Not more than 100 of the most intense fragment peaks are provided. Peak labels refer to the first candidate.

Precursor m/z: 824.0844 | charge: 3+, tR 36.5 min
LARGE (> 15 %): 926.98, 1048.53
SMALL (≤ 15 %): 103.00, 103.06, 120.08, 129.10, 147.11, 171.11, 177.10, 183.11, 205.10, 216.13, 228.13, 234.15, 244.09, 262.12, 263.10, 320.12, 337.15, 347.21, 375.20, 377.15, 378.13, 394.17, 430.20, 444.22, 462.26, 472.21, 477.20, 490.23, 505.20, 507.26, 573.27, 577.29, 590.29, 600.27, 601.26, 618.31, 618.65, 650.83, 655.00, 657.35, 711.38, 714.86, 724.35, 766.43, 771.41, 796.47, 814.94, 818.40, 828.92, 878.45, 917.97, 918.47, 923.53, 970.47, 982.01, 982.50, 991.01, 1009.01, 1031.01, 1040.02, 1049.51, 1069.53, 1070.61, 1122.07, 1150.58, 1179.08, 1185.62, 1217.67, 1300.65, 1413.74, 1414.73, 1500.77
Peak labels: imm(F) = 120.08 | b2 = 171.11 | internal GF-CO = 177.10 | internal GF = 205.10 | b3 = 228.13 | internal DQ = 244.09 | internal GGF = 262.12 | internal FD = 263.10 | internal GFD = 320.12 | a4 = 347.21 | b4 = 375.20 | internal GGFD = 377.15 | b5-H2O = 472.21 | b5 = 490.23 | b6-NH3 = 601.26 | y11++ = 657.35 | y12++ = 714.86 | y13++ = 771.41 | y14++ = 828.92 | y15++ = 878.45 | y16-H2O++ = 917.97 | y16-NH3++ = 918.47 | y16++ = 926.98 | y8-NH3 = 970.47 | y17-H2O++ = 982.01 | y17-NH3++ = 982.50 | y17++ = 991.01 | y18-NH3++ = 1040.02 | y18++ = 1048.53 | y19++ = 1122.07 | y21++ = 1179.08
Potential peptides: {"LGGFDQPVDLDNIVEINRENGR": "99%"}
Molecular formula: C105H168N32O37; Calculated mass: 2469.2248 Da; Matched intensity: 66%; Bonds covered: 11 of 21; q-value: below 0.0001; Protein: TonB-dependent receptor plug (Celly_1082, F0REV6); Protein's organism: Cellulophaga lytica
Likely co-fragmented peptide: DTGRPALIVFDDLSK/2 at m/z 823.94, with y1 = 147.11 | y2 = 234.15 | b4 = 430.20 | y4 = 462.26 | y5 = 577.29 | b7 = 711.38 | y6 = 724.35 | b9 = 923.53 | b11 = 1185.62 | y11 = 1217.67 | b12 = 1300.65 | b13 = 1413.74 | b14 = 1500.77

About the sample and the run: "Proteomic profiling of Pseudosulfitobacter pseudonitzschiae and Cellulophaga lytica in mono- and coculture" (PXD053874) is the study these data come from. The study covers Cellulophaga lytica and Pseudosulfitobacter pseudonitzschiae. Sample conditions: material: cells from agar colonies; medium: RMAR agar (1.2% agar). The protease here was trypsin. Instrument and fragmentation method: Orbitrap Exploris 480, HCD.